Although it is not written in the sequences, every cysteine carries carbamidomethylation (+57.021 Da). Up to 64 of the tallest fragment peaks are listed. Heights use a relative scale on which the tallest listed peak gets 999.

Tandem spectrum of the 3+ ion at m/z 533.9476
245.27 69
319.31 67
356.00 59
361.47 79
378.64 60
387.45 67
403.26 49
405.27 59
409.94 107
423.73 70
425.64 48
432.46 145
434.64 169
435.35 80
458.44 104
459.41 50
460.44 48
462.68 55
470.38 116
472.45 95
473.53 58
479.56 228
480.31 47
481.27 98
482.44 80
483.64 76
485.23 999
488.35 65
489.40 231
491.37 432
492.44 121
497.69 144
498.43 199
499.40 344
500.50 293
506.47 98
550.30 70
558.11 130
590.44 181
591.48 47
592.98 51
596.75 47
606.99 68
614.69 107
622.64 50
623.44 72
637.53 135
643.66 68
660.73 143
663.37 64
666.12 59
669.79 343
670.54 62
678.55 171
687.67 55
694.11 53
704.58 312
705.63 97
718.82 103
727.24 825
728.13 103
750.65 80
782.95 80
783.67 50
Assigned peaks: 491.37 [y(5)] | 590.44 [y(6) +V] | 704.58 [y(7) +N] | 489.40 [y(9)^2+ +CL] | 558.11 [y(10)^2+ +H] | 614.69 [y(11)^2+ +L] | 678.55 [y(12)^2+ +Q] | 727.24 [y(13)^2+ +P] | 485.23 [y(13)^3+] | 245.27 [b(2) +FP] | 623.44 [b(5) +QLH] | 492.44 [y(5) iso1] | 591.48 [y(6) iso1] | 705.63 [y(7) iso1]
Best candidate: FPQLHCLNVGSSIK
Posterior probability: 0.99
Competing matches: -
Modifications: only the fixed ones; Formula: C71H114N20O20S; Monoisotopic mass: 1598.8239 Da; Precursor mass error: -1.8 ppm; Explained intensity: 43%; Bond coverage: 8 of 13; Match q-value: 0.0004; Precursor neutral mass: 1598.821 Da

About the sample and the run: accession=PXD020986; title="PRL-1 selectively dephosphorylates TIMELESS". Biological source: Drosophila melanogaster. Sample conditions: strain: S2; material: cells, immunoprecipitated gel band. The protease used was trypsin. For these measurements the instrument was LTQ Orbitrap Elite and fragmentation was done by CID. Fragment tolerance: 0.5 m/z.